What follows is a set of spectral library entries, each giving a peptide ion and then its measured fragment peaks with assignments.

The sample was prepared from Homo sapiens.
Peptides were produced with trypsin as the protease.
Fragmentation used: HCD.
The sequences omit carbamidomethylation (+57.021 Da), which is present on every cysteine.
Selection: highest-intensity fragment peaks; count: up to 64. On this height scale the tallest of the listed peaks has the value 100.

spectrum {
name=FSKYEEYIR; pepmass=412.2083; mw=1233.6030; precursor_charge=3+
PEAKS
102.055[10] "immonium E",
103.055[6],
110.072[3],
120.081[100] "immonium F",
129.066[5],
129.102[43],
130.086[4],
131.081[2],
136.076[14] "immonium Y",
143.118[4],
147.076[12],
147.113[8],
155.118[2],
157.061[2],
158.093[2] "y1-NH3",
159.077[2],
159.092[3],
171.113[4],
173.128[10],
175.071[7],
175.119[13] "y1",
189.087[2],
196.918[2],
198.124[3] "SK-H2O internal",
207.112[3] "a2",
216.134[11] "SK internal",
217.082[2],
223.108[3],
243.133[2],
260.197[6],
261.160[2],
286.104[3],
288.203[8] "y2",
293.114[2] "YE internal",
343.209[4],
361.186[2] "SKY-H2O internal",
379.196[3] "SKY internal",
390.203[3],
397.704[2],
403.233[2],
407.267[4],
422.154[2] "YEE internal",
451.269[11] "y3",
480.262[2],
494.306[2],
500.758[4] "y7++",
508.242[2] "SKYE internal",
520.348[7],
535.269[4] "y8-H2O++",
544.274[10] "y8++",
562.298[2] "y4-H2O",
580.309[9] "y4",
589.288[2],
594.306[2],
631.377[2],
649.391[10],
665.337[2],
666.345[2],
691.342[3] "y5-H2O",
709.351[10] "y5",
736.422[6],
794.405[3],
854.404[3] "y6-H2O",
872.414[26] "y6"
}
Match probability: 99%

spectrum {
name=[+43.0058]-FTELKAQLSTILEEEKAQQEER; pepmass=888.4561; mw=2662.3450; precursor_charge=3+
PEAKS
101.071[12] "immonium Q",
102.055[13] "immonium E",
110.071[22],
120.081[68] "immonium F",
129.102[100],
130.087[22],
136.076[33],
147.113[29],
159.092[14],
163.087[17] "a1",
175.119[44] "y1",
191.082[20] "b1",
201.124[15] "LS internal",
213.087[15],
215.139[17] "TI internal",
240.136[12],
242.186[19] "LK internal",
243.134[14] "EL internal",
260.198[17],
274.119[21] "b2-H2O",
292.129[23] "b2",
304.162[34] "y2",
403.162[64] "b3-H2O",
421.172[65] "b3",
534.253[15] "b4",
561.266[16] "y4",
563.798[12],
573.773[13] "y9++",
638.291[12] "y10++",
653.809[18],
689.321[27] "y5",
694.836[13] "y11++",
695.339[16] "y11++ 13C",
710.710[16],
733.389[30] "b6",
748.404[15] "y19+++",
760.360[62] "y6",
801.908[17] "y13++",
812.896[14],
825.100[20] "y21+++",
845.417[19] "y14++",
856.431[14],
861.450[14] "b7",
862.449[15] "b7 13C",
868.453[13],
874.122[63],
880.438[22],
882.462[21],
882.783[71] "p-NH3+++",
901.960[20] "y15++",
957.481[19] "y16-NH3++",
965.991[33] "y16++",
1001.510[95] "y17++",
1017.498[31] "y8",
1031.044[12],
1065.553[44] "y18++",
1066.056[69] "y18++ 13C",
1070.569[15],
1122.591[16],
1144.600[18] "b10-H2O",
1146.533[26] "y9",
1275.582[38] "y10",
1388.675[22] "y11",
1518.753[12]
}
Match probability: 99%